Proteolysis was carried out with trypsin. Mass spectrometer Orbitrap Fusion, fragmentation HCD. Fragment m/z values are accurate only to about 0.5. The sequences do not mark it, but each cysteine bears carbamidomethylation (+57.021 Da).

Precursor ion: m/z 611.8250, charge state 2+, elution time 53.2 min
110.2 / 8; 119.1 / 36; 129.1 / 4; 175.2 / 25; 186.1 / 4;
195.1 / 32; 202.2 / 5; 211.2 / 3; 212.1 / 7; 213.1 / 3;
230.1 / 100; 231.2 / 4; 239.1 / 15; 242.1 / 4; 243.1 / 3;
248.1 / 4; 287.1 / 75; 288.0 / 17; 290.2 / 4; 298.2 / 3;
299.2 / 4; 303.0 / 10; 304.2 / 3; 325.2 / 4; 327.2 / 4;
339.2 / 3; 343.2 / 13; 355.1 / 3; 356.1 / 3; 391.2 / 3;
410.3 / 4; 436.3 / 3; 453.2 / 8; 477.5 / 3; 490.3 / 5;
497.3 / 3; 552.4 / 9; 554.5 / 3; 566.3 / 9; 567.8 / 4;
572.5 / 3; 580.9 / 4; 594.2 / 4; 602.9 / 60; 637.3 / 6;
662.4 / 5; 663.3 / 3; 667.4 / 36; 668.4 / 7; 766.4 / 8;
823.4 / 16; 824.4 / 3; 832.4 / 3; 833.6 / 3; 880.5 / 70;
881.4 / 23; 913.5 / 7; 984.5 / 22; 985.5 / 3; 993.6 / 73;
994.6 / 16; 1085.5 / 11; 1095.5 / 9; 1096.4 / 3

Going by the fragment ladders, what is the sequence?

The precursor has m/z 611.8250 and charge 2+, which gives a neutral mass of 1221.635 Da.

Here is the y series, read from the C-terminus and starting from water plus a proton (19.018):
y1 175.2: +156.2 = R
y2 290.2: +115.0 = D
y3 453.2: +163.0 = Y
y4 566.3: +113.1 = L/I
y5 667.4: +101.1 = T
y6 766.4: +99.0 = V
y7 823.4: +57.0 = G
y8 880.5: +57.1 = G
y9 993.6: +113.1 = L/I
End of the y ladder to MH+: 229.0 = a mass that would fit D + N, or K/Q + T

From the N-terminus, the b series, with one proton (1.007) as its origin:
b2 230.1: +229.1 = a mass that would fit D + N, or K/Q + T
b3 343.2: +113.1 = L/I

These singly charged ions give only part of the sequence: {229.1}LGGVTLYDR. Leu and Ile weigh the same, so both are written L.

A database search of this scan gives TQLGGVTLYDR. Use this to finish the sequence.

Gap 229.1 -> TQ (229.106)
Its calculated mass is 1221.635 Da, and the precursor gives 1221.635.

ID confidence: 0.99
Ion assignments: 175.2 y1+, 202.2 a2+, 212.1 b2-H2O+, 230.1 b2+, 290.2 y2+, 325.2 b3-H2O+, 343.2 b3+, 436.3 y3-NH3+, 453.2 y3+, 497.3 y9++, 552.4 y10-H2O++, 566.3 y4+, 602.9 p-H2O++, 667.4 y5+, 668.4 y5+ isotope, 766.4 y6+, 823.4 y7+, 824.4 y7+ isotope, 880.5 y8+, 881.4 y8+ isotope, 993.6 y9+, 994.6 y9+ isotope